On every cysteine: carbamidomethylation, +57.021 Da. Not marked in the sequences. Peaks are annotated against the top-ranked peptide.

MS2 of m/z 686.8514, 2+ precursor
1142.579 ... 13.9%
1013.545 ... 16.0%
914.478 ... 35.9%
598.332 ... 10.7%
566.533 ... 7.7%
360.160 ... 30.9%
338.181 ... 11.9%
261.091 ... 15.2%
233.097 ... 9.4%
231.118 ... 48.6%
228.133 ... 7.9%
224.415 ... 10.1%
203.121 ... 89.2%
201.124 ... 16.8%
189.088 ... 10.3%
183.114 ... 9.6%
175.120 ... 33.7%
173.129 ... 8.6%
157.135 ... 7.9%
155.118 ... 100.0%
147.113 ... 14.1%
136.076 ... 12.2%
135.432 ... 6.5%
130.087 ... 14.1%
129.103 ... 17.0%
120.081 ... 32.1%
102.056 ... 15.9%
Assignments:
ion	m/z
a2	203.12
b2	231.12
y7	914.48
y1	175.12
imm(F)	120.08
b3	360.16
internal VT	201.12
y8	1013.55
imm(E)	102.06
internal ME	261.09
y9	1142.58
imm(Y)	136.08
y2	338.18
y4	598.33
internal TS	189.09
internal VT-H2O	183.11
internal ME-CO	233.10
internal VT-CO	173.13
ID: VMEVTSQFLYR
Estimated confidence: firm, 99%
Elemental formula: C62H97N15O18S | Calculated monoisotopic mass: 1371.6857 Da | Intensity explained: 69% | Backbone bonds with an ion: 6 of 10 | Protein: Fatty acid synthase subunit beta (SMACR_00840, A0A8S8ZKQ6) | Organism: Sordaria macrospora

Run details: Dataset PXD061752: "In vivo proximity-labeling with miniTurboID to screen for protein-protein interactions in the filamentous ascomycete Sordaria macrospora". Derived from Sordaria macrospora. Conditions of this sample: material: mycelium, biotin affinity-enriched proteins; medium: Biomalt maize medium. Digestion protease: trypsin. Run on Q Exactive HF. The software merged each recognised isotope cluster into one peak at charge 1.